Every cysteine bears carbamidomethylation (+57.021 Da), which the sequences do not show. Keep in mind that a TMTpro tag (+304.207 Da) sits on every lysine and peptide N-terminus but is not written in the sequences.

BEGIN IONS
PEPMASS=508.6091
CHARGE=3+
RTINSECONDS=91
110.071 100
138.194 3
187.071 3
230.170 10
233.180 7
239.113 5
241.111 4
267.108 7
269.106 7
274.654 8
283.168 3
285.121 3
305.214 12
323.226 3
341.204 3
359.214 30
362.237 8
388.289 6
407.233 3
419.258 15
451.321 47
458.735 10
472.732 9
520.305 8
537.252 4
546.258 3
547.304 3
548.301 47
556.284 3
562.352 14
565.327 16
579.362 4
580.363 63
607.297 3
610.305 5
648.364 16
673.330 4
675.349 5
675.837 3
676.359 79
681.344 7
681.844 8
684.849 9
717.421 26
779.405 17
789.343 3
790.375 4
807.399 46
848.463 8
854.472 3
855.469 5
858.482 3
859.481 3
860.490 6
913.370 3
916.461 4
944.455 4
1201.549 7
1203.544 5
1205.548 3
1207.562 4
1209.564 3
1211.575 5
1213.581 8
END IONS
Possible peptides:
1. GGEQMHEK, 99%
Mods: only the fixed ones
Molecular formula: C52[13C]14H108N14[15N]4O20S
Calculated mass: 1522.8059 Da
Precursor error: -0.3 ppm
Share of listed intensity explained: 75%
Bonds covered: 7 of 7
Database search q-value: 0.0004
Organism: Homo sapiens
Precursor neutral mass: 1522.805 Da
What each peak is: 110.071: imm(H) | 187.071: GE internal | 239.113: HE-CO internal | 241.111: MH-CO internal | 267.108: HE internal | 269.106: MH internal | 305.214: whole tag | 359.214: y3++ | 362.237: b1 | 419.258: b2 | 451.321: y1 | 472.732: b6++ | 520.305: a3 | 537.252: b7++ | 548.301: b3 | 562.352: y2-H2O | 580.363: y2 | 648.364: a4 | 676.359: b4 | 717.421: y3 | 779.405: a5 | 790.375: b5-NH3 | 807.399: b5 | 848.463: y4 | 916.461: a6 | 944.455: b6

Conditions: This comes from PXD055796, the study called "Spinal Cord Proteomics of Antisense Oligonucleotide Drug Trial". Sample from Homo sapiens. Recorded for this sample: run type: fraction series; material: spinal cord tissue; extract: high-pH reversed-phase peptide fraction; fraction: 58. The protease here was trypsin. Instrument used: Orbitrap Astral. Fragmentation used: HCD.